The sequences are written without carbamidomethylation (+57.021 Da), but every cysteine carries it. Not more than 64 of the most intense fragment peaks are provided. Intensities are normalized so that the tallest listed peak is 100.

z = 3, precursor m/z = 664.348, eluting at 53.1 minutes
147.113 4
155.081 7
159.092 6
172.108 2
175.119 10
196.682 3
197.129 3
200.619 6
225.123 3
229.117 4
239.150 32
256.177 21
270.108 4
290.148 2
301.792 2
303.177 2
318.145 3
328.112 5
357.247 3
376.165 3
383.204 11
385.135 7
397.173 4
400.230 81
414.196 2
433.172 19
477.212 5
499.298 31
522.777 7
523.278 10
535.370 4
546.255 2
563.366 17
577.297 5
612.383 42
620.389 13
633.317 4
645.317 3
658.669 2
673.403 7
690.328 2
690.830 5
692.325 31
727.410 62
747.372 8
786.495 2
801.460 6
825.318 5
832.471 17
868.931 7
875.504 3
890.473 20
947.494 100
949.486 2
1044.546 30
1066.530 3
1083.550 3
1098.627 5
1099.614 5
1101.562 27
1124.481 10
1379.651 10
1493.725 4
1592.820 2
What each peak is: 175.119 y1 | 303.177 y2 | 400.230 y3 | 200.619 y3 2+ | 499.298 y4 | 612.383 y5 | 727.410 y6 | 890.473 y7 | 256.177 b2 | 563.366 b5 | 620.389 b6 | 832.471 b8 | 947.494 b9 | 1044.546 b10 | 522.777 b10 2+ | 1101.562 b11 | 1379.651 b13 | 690.328 b13 2+ | 383.204 y3-NH3 | 239.150 b2-NH3 | 1083.550 b11-H2O | 535.370 a5 | 658.669 parent-NH3 3+ | 155.081 internal GP | 197.129 internal VP | 229.117 internal DL | 270.108 internal GPD | 318.145 internal PGY | 328.112 internal PDD | 385.135 internal GPDD | 433.172 internal DPGY | 546.255 internal PGYDL | 577.297 internal PPLGPD
Candidate sequences:
1. VRPPLGPDDPGYDLVPQR, almost certain
Elemental formula: C89H139N25O27; Calculated monoisotopic mass: 1990.0272 Da; Bond coverage: 13 of 17; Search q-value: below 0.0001; Protein: Kinesin motor domain-containing protein (SMACR_04212, A0A8S8ZIR7); Residues: 61-78; Protein's organism: Sordaria macrospora; Precursor neutral mass: 1990.022 Da; Order not fixed by the main ion series: V1-R2, P3-L5, P7-D8

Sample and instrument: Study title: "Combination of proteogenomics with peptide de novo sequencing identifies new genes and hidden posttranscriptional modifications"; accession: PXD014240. The sample was sourced from Sordaria macrospora. Experimental condition: strain: R19027 (wild type); genotype: wild type; genome: PRJNA391581; material: mycelium; time: 7 days; medium: BMM liquid medium; method: trypsin digestion, pH 8. The enzyme used for digestion was trypsin.